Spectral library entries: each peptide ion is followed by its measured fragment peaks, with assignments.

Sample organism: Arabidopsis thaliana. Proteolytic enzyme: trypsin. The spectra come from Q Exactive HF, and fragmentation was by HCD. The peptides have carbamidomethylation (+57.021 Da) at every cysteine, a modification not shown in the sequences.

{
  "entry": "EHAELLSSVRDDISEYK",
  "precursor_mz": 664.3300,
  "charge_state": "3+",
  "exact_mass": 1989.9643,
  "MZ": [102.055,110.072,129.102,130.086,136.076,147.113,159.092,166.061,175.119,185.165,221.103,237.134,239.114,242.150,249.098,250.077,264.175,267.109,310.176,320.135,338.144,449.178,517.301,527.339,562.262,621.315,639.336,649.814,652.322,652.654,658.325,667.823,681.854,706.355,762.898,774.899,776.882,827.421,862.938,1415.707],
  "i": [9,16,30,18,34,34,18,10,8,9,38,9,10,20,92,10,9,79,73,29,22,30,9,15,18,39,12,18,11,20,86,9,17,29,31,10,8,40,100,11],
  "ann": ["a1","imm H","y1-H2O","y1-NH3","imm Y","y1","","","","","","","a2","","b2-H2O","","","b2","y2","b3-H2O","b3","b4-H2O","","","b5-H2O","y16 3+","y5","y11 2+","","","precursor-H2O 3+","b12-H2O 2+","","y12 2+","y13 2+","","b14 2+","y14 2+","y15 2+",""]
}
Confidence: confident, 99%